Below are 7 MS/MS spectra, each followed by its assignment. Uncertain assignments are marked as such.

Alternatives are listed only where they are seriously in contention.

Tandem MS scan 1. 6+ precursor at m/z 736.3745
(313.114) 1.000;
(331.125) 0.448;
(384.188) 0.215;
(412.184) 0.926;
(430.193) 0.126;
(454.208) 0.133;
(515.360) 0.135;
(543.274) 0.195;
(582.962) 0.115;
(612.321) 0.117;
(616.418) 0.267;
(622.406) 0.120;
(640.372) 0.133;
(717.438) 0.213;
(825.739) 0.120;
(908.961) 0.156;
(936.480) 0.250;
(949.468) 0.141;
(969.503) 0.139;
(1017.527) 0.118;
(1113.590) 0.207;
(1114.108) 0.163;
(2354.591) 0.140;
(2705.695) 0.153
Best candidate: DGGTVIIQELDHSPDSWLSHPHEESVDTLREAFVTLVRK
Est. probability: 60%
Could also be: something unlisted (40%)
Fragment matches:
313.114 → b4-H2O
331.125 → b4
412.184 → b5-H2O
430.193 → b5
515.360 → y4
543.274 → b6
616.418 → y5
1113.590 → y19^2

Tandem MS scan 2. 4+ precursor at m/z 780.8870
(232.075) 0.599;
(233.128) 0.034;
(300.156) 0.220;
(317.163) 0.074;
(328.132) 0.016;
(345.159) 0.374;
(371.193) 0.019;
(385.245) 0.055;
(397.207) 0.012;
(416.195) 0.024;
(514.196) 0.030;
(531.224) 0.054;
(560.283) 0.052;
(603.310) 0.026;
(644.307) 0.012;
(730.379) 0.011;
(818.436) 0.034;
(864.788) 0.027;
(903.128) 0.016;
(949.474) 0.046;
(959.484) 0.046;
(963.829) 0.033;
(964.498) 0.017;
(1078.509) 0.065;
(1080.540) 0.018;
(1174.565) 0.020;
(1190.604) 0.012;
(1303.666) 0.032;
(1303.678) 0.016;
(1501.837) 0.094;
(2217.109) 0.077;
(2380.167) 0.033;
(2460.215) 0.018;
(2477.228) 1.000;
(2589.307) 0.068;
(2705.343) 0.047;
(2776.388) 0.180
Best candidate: no peptide assigned

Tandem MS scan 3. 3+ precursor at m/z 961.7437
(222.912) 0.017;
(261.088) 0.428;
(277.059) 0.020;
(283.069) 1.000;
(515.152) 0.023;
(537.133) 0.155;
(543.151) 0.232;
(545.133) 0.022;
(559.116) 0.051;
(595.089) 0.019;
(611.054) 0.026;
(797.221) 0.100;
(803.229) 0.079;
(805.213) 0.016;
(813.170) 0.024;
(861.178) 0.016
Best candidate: not identified

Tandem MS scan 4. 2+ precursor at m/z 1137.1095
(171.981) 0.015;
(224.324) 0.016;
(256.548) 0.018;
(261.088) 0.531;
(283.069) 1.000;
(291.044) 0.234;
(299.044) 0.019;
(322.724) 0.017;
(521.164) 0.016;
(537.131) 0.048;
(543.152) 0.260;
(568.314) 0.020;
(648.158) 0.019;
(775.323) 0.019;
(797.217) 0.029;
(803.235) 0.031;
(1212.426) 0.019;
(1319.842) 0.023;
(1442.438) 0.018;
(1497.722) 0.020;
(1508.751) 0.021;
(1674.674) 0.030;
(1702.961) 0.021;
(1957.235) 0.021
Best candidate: unknown

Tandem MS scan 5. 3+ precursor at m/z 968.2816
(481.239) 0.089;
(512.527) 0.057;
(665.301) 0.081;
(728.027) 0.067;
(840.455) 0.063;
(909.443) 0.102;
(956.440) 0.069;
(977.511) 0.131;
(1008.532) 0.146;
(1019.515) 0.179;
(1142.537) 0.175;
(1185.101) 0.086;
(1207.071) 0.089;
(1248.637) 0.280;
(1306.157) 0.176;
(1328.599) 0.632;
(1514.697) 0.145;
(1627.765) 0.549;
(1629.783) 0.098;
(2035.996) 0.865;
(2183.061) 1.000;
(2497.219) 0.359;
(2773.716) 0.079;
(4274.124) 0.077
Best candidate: not identified

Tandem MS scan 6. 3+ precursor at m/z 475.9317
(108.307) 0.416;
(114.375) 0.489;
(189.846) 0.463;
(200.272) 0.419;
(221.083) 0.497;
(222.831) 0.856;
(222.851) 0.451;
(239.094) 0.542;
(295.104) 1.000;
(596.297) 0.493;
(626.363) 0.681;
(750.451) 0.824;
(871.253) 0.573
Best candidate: no reliable match

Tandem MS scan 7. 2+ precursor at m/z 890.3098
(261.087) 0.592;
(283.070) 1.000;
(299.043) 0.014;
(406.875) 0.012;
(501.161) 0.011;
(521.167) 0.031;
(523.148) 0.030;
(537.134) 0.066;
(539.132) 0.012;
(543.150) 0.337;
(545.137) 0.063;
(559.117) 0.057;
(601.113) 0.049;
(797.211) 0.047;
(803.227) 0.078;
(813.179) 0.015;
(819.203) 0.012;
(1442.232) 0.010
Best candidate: unidentified

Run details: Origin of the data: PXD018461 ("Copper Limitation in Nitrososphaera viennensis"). Taxon: Nitrososphaera viennensis EN76. Enzyme: trypsin. Acquisition was done on Q Exactive Plus. Fragment peaks have been charge-reduced to 1+ wherever their charge could be determined.